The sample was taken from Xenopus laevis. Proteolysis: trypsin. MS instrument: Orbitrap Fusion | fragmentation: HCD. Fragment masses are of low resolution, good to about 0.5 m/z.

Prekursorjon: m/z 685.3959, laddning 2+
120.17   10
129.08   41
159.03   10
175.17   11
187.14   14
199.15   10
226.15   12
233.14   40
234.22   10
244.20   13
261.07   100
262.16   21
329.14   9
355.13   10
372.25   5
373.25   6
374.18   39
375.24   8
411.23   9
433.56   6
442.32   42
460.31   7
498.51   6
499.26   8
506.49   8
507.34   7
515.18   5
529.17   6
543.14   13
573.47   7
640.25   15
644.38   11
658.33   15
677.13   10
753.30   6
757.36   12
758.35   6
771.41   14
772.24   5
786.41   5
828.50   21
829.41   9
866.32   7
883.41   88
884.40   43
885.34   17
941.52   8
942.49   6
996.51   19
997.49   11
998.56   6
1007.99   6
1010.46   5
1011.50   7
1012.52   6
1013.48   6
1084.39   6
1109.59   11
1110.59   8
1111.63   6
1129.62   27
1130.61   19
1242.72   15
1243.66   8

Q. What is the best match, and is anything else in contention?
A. FLILPQGQTQPK
Certainty: 99%

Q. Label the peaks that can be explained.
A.
129.08: y1-H2O
226.15: y2-H2O
233.14: a2
244.20: y2
261.07: b2
355.13: y3-NH3
372.25: y3
374.18: b3
375.24: b3 isotope
442.32: y8++
499.26: y9++
640.25: y6-H2O
658.33: y6
786.41: y7
866.32: y8-NH3
883.41: y8
884.40: y8 isotope
996.51: y9
997.49: y9 isotope
998.56: b9
1109.59: y10
1110.59: y10 isotope

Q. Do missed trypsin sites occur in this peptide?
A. The peptide contains none.

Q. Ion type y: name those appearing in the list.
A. y2, y3, y6, y7, y8, y9 and y10.